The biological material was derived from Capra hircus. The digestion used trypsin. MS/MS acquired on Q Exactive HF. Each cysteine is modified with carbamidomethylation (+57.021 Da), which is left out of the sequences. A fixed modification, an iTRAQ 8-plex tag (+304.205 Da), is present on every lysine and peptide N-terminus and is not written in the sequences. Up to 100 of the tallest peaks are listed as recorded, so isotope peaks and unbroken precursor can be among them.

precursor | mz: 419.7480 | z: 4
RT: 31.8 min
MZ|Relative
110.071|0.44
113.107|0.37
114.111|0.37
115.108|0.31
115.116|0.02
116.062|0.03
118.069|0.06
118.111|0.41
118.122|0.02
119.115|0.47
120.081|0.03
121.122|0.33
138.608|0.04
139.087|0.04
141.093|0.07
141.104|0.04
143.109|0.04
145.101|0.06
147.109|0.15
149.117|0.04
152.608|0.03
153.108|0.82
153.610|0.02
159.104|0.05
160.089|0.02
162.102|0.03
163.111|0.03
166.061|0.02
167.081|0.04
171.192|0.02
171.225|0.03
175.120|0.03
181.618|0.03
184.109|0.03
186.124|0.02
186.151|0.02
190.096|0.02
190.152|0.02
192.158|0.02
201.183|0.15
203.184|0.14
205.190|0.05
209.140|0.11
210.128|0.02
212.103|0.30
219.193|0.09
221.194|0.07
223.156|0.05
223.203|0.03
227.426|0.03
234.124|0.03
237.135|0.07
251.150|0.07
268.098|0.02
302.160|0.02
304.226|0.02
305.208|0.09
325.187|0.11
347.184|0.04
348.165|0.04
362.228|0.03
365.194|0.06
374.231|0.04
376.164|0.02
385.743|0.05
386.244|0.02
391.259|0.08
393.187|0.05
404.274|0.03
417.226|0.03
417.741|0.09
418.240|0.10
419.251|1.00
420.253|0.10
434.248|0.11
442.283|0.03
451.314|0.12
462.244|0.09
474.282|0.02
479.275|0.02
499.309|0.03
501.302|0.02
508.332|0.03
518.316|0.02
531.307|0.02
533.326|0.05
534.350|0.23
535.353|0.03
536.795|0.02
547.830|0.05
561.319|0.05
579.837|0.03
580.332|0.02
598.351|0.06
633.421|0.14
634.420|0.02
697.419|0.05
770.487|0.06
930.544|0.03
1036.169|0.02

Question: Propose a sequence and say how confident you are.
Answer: NVPNLHVM[Oxidation]K
Confidence: 99%

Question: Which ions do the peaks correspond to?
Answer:
ion	m/z
Imm-H	110.071
reporter ion	113.107
reporter ion	114.111
reporter ion	115.108
reporter ion	115.116
reporter ion	118.111
reporter ion	118.122
reporter ion	119.115
reporter ion	121.122
tag ion	305.208
y4-CH4SO^2	385.743
y4-CH4SO^2 M+1	386.244
a1	391.259
y4^2	417.741
y4^2 M+1	418.240
y5-CH4SO^2	442.283
y1	451.314
y5^2	474.282
y6-CH4SO^2	499.309
b2-NH3	501.302
b2	518.316
y6^2	531.307
y2-CH4SO	534.350
y2-CH4SO M+1	535.353
y7-CH4SO^2	547.830
y7^2	579.837
y2	598.351
y3-CH4SO	633.421
y3-CH4SO M+1	634.420
y3	697.419
y5-NH3	930.544

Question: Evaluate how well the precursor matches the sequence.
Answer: Error in ppm: -4.3 (calculated m/z 419.7498).

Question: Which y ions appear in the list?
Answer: y1, y2, y3, y4, y5, y6 and y7.

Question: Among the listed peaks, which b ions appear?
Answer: b2.